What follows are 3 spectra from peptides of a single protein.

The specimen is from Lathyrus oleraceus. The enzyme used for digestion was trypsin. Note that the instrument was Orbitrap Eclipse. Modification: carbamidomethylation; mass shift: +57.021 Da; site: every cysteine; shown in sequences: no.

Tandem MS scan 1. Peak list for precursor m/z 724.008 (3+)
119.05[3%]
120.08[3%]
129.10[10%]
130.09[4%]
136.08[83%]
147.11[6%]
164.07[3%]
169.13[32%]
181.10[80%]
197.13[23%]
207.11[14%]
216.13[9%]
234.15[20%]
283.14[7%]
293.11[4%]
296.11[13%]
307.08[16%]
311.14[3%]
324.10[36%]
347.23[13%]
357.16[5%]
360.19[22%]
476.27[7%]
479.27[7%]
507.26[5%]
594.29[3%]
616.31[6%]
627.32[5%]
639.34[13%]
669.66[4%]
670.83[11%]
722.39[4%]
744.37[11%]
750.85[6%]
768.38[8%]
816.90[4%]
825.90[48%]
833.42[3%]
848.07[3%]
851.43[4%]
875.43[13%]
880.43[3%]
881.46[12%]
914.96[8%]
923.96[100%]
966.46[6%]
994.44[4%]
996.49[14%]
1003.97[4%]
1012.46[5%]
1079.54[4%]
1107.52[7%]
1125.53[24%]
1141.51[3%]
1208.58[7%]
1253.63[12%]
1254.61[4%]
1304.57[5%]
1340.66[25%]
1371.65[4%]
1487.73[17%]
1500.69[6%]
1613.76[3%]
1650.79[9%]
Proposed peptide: YCPVYFSKEDLEYELSK
Posterior probability: 0.99
Fragment assignments: y1 = 147.11; y2 = 234.15; y3 = 347.23; y4 = 476.27; y5 = 639.34; y6 = 768.38; y7 = 881.46; y8 = 996.49; y9 = 1125.53; y10 = 1253.63; y10++ = 627.32; y11 = 1340.66; y11++ = 670.83; y12 = 1487.73; y12++ = 744.37; y13 = 1650.79; y13++ = 825.90; y14++ = 875.43; y15++ = 923.96; y15+++ = 616.31; y16++ = 1003.97; y16+++ = 669.66; b2 = 324.10; b16++ = 1012.46; y1-H2O = 129.10; y1-NH3 = 130.09; y2-H2O = 216.13; y9-H2O = 1107.52; y13-H2O++ = 816.90; y15-H2O++ = 914.96; a2 = 296.11; int PV-CO = 169.13; int PV = 197.13; int YF-CO = 283.14; int EY = 293.11; int YF = 311.14; int CPV = 357.16; int PVY = 360.19; int PVYF = 507.26; int PVYFS = 594.29; int PVYFSK = 722.39; imm(F) = 120.08; imm(Y) = 136.08

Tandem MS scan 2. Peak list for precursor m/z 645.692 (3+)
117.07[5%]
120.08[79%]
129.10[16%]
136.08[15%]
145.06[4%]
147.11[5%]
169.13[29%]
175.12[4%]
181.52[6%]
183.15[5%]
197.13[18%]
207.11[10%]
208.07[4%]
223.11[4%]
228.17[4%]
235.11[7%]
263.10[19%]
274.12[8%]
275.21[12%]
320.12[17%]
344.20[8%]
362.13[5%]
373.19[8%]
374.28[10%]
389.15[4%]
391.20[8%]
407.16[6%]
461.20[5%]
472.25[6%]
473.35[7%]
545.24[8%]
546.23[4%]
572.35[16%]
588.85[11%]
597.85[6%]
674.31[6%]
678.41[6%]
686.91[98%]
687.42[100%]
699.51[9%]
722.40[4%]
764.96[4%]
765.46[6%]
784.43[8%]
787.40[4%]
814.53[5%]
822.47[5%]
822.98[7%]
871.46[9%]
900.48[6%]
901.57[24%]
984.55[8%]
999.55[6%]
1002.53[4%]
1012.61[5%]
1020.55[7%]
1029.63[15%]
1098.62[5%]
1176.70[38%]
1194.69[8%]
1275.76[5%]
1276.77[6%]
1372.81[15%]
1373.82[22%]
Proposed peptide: GSFDGVPVFQSDLLVVKK
Posterior probability: 0.99
Fragment assignments: y1 = 147.11; y2 = 275.21; y3 = 374.28; y4 = 473.35; y6 = 699.51; y7 = 814.53; y8 = 901.57; y9 = 1029.63; y10 = 1176.70; y10++ = 588.85; y11 = 1275.76; y12 = 1372.81; y12++ = 686.91; y14++ = 764.96; y15++ = 822.47; b2 = 145.06; b4 = 407.16; y1-H2O = 129.10; y9-NH3 = 1012.61; y12-NH3++ = 678.41; b3-H2O = 274.12; b4-H2O = 389.15; b6-H2O = 545.24; a2 = 117.07; int VP-CO = 169.13; int VP = 197.13; int SF-CO = 207.11; int VK = 228.17; int SF = 235.11; int FD = 263.10; int FDG = 320.12; int PVF = 344.20; int PVFQ = 472.25; int PVFQSD = 674.31; imm(F) = 120.08; y12++ isotope = 687.42; y14++ isotope = 765.46; y15++ isotope = 822.98; y11 isotope = 1276.77; y12 isotope = 1373.82

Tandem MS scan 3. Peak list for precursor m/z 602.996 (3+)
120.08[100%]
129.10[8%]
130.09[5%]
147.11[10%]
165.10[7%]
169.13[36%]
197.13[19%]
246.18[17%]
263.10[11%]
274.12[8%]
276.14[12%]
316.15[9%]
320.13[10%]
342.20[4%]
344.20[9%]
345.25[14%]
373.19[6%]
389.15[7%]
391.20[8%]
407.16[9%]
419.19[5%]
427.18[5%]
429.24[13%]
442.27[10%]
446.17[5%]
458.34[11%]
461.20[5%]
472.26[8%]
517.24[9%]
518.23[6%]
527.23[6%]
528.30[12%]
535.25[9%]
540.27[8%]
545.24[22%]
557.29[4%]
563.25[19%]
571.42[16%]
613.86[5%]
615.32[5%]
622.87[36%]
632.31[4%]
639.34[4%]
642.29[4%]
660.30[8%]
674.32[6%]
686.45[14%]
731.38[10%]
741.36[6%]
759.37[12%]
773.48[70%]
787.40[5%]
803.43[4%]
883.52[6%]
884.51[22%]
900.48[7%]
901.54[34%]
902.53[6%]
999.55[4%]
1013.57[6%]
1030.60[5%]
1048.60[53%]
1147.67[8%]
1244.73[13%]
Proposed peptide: GSFDGVPVFQSDLLVVK
Posterior probability: 0.99
Fragment assignments: y1 = 147.11; y2 = 246.18; y3 = 345.25; y4 = 458.34; y5 = 571.42; y6 = 686.45; y7 = 773.48; y8 = 901.54; y9 = 1048.60; y10 = 1147.67; y11 = 1244.73; y11++ = 622.87; b4 = 407.16; b6 = 563.25; b7 = 660.30; b8 = 759.37; y1-H2O = 129.10; y1-NH3 = 130.09; y8-H2O = 883.52; y8-NH3 = 884.51; y8-H2O++ = 442.27; y9-H2O = 1030.60; y11-H2O++ = 613.86; b3-H2O = 274.12; b4-H2O = 389.15; b5-H2O = 446.17; b6-H2O = 545.24; b7-H2O = 642.29; b8-H2O = 741.36; a6 = 535.25; a7 = 632.31; a8 = 731.38; int VP-CO = 169.13; int VP = 197.13; int FD = 263.10; int FQ = 276.14; int SDL = 316.15; int FDG = 320.13; int DLL = 342.20; int PVF = 344.20; int FDGV = 419.19; int SDLL = 429.24; int PVFQ = 472.26; int PVFQSD = 674.32; imm(F) = 120.08

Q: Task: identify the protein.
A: Protein TIC 22, chloroplastic (TIC22, Q9ZST9, Pisum sativum).

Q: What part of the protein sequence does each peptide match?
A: GSFDGVPVFQSDLLVVK (158-174), GSFDGVPVFQSDLLVVKK (158-175), YCPVYFSKEDLEYELSK (180-196).

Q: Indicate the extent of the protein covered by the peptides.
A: The peptides cover 35 of the 252 residues, i.e. 14%.